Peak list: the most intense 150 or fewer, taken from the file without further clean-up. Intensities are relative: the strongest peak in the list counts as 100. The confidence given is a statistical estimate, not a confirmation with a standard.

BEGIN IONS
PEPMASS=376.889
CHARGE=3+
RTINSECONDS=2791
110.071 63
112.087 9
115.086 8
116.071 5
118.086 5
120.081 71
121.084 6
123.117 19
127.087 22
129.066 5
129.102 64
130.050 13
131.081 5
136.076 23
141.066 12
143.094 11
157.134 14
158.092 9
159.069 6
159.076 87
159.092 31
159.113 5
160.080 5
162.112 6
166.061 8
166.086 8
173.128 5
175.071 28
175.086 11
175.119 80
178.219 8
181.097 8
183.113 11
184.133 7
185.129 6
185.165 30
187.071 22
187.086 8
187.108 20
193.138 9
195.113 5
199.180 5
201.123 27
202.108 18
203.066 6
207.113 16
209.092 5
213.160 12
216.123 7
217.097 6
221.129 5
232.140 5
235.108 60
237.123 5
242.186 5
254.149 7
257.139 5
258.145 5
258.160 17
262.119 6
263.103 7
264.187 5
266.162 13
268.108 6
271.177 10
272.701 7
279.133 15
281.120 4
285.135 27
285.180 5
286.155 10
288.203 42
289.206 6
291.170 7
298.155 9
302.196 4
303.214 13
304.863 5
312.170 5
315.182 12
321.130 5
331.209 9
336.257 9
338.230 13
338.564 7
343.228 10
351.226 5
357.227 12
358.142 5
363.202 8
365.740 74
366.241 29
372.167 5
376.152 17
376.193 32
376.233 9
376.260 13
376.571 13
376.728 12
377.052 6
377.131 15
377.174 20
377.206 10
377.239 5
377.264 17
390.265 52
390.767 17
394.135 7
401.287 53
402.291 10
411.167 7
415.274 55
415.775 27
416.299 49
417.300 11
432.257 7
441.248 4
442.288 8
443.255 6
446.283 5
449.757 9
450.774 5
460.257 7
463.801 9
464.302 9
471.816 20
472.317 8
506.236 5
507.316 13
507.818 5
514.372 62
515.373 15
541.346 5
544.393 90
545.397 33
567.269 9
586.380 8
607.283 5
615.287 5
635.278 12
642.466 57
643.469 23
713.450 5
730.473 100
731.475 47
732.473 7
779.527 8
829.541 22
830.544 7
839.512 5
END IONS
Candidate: DSFHKLILR
Estimated confidence: very high
Theoretical neutral mass: 1127.6451 Da
Share of listed intensity explained: 27%
Bond coverage: 8 of 8
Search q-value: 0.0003
Order not fixed by the main ion series: none
Annotated peaks:
m/z 110.071: imm(H)
m/z 112.087: imm(R-NH3)
m/z 120.081: imm(F)
m/z 121.084: imm(F) 13C
m/z 158.092: y1-NH3
m/z 175.071: a2
m/z 175.119: y1
m/z 203.066: b2
m/z 271.177: y2-NH3
m/z 288.203: y2
m/z 289.206: y2 13C
m/z 372.167: internal-SFH
m/z 390.265: y6++
m/z 390.767: y6++ 13C
m/z 401.287: y3
m/z 402.291: y3 13C
m/z 463.801: y7++
m/z 464.302: y7++ 13C
m/z 507.316: y8++
m/z 507.818: y8++ 13C
m/z 514.372: y4
m/z 515.373: y4 13C
m/z 615.287: b5
m/z 642.466: y5
m/z 643.469: y5 13C
m/z 779.527: y6

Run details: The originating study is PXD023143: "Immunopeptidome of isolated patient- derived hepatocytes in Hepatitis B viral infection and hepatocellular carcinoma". Biological source: Homo sapiens. Sample conditions: extract: HLA-I bound peptides (immunoprecipitation). The peptides were measured without protease digestion. Spectra were acquired by HCD fragmentation; the instrument was Orbitrap Fusion Lumos.